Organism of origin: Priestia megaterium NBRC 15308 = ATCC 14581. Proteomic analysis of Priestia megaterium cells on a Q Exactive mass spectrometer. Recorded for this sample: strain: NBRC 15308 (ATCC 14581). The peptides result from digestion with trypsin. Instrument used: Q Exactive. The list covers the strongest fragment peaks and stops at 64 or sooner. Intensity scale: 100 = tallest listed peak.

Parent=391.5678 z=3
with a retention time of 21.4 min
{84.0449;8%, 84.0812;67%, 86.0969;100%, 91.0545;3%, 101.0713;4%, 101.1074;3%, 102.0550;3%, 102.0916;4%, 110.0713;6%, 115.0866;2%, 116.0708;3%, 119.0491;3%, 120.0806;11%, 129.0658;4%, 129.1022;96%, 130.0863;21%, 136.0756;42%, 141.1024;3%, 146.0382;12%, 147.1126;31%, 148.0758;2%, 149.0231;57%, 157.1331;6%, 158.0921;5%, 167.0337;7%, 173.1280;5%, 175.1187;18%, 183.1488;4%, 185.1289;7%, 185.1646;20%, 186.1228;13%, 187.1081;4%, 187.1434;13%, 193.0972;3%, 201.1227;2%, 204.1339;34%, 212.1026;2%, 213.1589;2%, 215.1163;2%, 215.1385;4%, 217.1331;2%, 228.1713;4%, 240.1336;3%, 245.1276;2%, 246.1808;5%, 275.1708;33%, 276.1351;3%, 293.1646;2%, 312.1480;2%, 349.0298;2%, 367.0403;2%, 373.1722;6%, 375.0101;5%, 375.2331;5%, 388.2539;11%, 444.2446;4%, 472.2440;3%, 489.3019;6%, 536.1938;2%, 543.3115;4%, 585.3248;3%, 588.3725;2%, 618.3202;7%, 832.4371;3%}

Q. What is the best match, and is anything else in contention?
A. IVKEDVTLAGK (99%)

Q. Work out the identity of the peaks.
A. {"imm(E-H2O)": 84.0449, "imm(K-NH3)": 84.0812, "imm(L/I)": 86.0969, "imm(K)": 101.1074, "imm(E)": 102.0550, "y1-H2O": 129.1022, "y1-NH3": 130.0863, "y1": 147.1126, "a2": 185.1646, "y2-H2O": 186.1228, "y2-NH3": 187.1081, "y2": 204.1339, "b2": 213.1589, "y3": 275.1708, "b5^2+": 293.1646, "internal-KED": 373.1722, "y4": 388.2539, "y5": 489.3019, "b5": 585.3248, "y6": 588.3725, "y8": 832.4371}

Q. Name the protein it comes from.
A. Cytochrome P450 family protein (BG04_798, A0A0B6ATP7), residues 295 to 305.

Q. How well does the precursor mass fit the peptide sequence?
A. Calculated m/z 391.5677 implies an error of +0.3 ppm.

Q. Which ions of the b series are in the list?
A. b2 and b5.

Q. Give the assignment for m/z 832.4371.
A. The m/z 832.4371 peak is y8, meaning the last 8 residues (EDVTLAGK), charge 1+.